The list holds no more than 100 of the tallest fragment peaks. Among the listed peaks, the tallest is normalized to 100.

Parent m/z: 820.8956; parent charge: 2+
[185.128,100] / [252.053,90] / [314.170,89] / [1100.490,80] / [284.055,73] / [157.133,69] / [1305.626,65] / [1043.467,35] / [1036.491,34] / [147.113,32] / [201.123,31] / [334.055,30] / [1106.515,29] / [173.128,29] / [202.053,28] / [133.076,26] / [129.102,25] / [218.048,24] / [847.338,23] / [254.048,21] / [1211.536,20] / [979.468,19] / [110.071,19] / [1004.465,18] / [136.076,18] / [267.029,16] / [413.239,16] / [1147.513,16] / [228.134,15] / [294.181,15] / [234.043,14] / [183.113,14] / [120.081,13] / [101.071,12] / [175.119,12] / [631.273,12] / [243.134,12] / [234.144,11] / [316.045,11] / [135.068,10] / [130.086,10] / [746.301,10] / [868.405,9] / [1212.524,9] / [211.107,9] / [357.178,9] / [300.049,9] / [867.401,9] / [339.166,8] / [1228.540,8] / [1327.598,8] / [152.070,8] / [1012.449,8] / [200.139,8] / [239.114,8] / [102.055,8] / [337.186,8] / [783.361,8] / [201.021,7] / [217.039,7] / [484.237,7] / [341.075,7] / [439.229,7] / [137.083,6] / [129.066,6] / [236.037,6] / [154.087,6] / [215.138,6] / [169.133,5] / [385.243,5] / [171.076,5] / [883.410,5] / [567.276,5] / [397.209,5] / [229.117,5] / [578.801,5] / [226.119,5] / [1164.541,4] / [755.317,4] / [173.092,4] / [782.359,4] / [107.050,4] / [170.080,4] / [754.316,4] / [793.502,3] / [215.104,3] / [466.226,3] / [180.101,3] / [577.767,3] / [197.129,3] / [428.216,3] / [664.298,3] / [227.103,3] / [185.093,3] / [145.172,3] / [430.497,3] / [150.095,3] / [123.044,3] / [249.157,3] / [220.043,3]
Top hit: ALEVQGPVTDM(+15.99)SYSK
Match confidence: 99%
Molecular formula: C70H113N17O26S | Mass error: +0.2 ppm | Bond coverage: 12 of 14 | Precursor neutral mass: 1639.777 Da
Labelled peaks:
* 101.071 = immonium Q
* 102.055 = immonium E
* 129.102 = y1-18
* 130.086 = y1-17
* 136.076 = immonium Y
* 147.113 = y1
* 157.133 = a2
* 185.128 = b2
* 234.144 = y2
* 314.170 = b3
* 339.166 = int(EVQ-18)
* 357.178 = int(EVQ)
* 385.243 = a4
* 397.209 = y3
* 413.239 = b4
* 466.226 = y4-18
* 484.237 = y4
* 567.276 = y5-64
* 631.273 = y5
* 746.301 = y6
* 847.338 = y7
* 979.468 = y9-64
* 1036.491 = y10-64
* 1043.467 = y9
* 1100.490 = y10
* 1211.536 = y11-17
* 1228.540 = y11

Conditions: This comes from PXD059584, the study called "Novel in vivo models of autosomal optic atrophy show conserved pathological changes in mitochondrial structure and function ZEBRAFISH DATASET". Sample origin: Danio rerio. The study tests how loss of Opa1, the gene behind autosomal optic atrophy, affects mitochondrial proteins in vivo, using zebrafish opa1 crispant larvae. Heads of opa1 crispant and buffer-injected control larvae at about 123 hours post fertilisation were compared by label-free proteomics. enzyme=trypsin. Which instrument? Q Exactive. These are deconvoluted peaks, so an ion of higher charge, the precursor included, can appear at its 1+ m/z.